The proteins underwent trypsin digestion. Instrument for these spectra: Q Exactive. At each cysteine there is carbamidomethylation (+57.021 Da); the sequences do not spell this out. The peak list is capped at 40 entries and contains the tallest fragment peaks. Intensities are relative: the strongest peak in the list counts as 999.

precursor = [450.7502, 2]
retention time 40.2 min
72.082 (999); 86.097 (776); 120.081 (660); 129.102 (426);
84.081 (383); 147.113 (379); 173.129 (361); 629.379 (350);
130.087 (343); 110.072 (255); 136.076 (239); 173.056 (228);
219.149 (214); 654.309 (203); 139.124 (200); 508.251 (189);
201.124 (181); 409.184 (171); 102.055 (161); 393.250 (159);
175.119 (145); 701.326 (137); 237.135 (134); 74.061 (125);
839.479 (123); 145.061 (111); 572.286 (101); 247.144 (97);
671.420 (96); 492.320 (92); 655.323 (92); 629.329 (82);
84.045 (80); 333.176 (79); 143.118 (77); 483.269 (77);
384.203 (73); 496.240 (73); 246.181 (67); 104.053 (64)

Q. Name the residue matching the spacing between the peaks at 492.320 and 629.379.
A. A gap of 137.059 fits histidine (H), residue mass 137.059.

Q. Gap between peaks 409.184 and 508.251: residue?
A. That is a gap of 99.067, so it matches valine (V) (residue mass 99.068).

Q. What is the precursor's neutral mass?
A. 899.486 Da, obtained as 2 × (m/z − 1.00728).

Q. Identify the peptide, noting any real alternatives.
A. [Carbamyl]-EVHVFVK
Confidence in the match: good

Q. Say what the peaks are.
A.
  147.113 y1
  246.181 y2
  393.250 y3
  492.320 y4
  629.379 y5
  173.056 b1
  409.184 b3
  508.251 b4
  655.323 b5
  129.102 y1-H2O
  130.087 y1-NH3
  145.061 a1
  219.149 VF-CO internal
  237.135 VH internal
  247.144 VF internal
  384.203 HVF internal
  483.269 VHVF internal
  72.082 imm. V
  84.045 imm. E-H2O
  84.081 imm. K-NH3
  102.055 imm. E
  110.072 imm. H
  120.081 imm. F

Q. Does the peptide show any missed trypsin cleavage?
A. None present.

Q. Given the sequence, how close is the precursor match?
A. Referenced to the computed m/z of 450.7505, the error is -0.7 ppm.

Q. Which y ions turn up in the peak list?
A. y1, y2, y3, y4 and y5.

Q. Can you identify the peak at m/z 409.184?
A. mz=409.184; ion=b3; description=the first 3 residues (EVH), charge 1+